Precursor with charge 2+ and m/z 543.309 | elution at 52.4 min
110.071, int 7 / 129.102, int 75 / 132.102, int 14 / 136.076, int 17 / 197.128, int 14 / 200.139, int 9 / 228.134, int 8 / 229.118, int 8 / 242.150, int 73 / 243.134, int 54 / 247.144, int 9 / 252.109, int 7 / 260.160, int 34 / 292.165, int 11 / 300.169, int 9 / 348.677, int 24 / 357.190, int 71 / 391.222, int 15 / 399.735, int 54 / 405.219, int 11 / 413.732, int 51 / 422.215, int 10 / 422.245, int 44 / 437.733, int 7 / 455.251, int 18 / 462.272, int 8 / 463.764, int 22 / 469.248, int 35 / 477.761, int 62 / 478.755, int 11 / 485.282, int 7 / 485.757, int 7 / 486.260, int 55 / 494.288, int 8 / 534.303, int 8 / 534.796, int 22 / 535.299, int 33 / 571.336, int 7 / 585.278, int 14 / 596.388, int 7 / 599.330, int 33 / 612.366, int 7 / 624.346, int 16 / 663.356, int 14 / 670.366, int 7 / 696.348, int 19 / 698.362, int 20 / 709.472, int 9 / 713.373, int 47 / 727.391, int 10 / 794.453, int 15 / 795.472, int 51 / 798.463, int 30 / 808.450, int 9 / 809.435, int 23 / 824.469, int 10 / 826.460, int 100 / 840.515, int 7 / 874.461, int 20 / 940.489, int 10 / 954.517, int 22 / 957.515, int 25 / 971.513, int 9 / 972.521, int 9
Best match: KYGLHNIQI
Reliability: 99%
Next best: n/a
Modified residues: none; Explained intensity: 61%; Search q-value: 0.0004; Precursor neutral mass: 1084.603 Da
Labelled peaks:
  110.071 imm(H)
  132.102 y1
  136.076 imm(Y)
  200.139 internal NI-CO
  228.134 internal NI
  242.150 y2-H2O
  243.134 y2-NH3
  252.109 internal HN
  260.160 y2
  292.165 b2
  300.169 b5++
  348.677 b6-NH3++
  357.190 b6++
  405.219 b7-NH3++
  413.732 b7++
  422.215 internal GLHN
  462.272 b4
  469.248 b8-NH3++
  477.761 b8++
  534.303 precursor-H2O++
  534.796 precursor-NH3++
  571.336 a5
  599.330 b5
  624.346 y5
  696.348 b6-NH3
  713.373 b6
  794.453 y7
  798.463 a7
  808.450 b7-H2O
  809.435 b7-NH3
  826.460 b7
  940.489 y8-NH3
  954.517 b8
  957.515 y8

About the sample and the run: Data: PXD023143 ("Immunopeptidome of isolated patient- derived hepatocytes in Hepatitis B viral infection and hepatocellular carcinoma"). The origin of the sample is Homo sapiens. These are peptides measured without any protease digest. The instrument in this experiment was Orbitrap Fusion Lumos; ions were fragmented by HCD.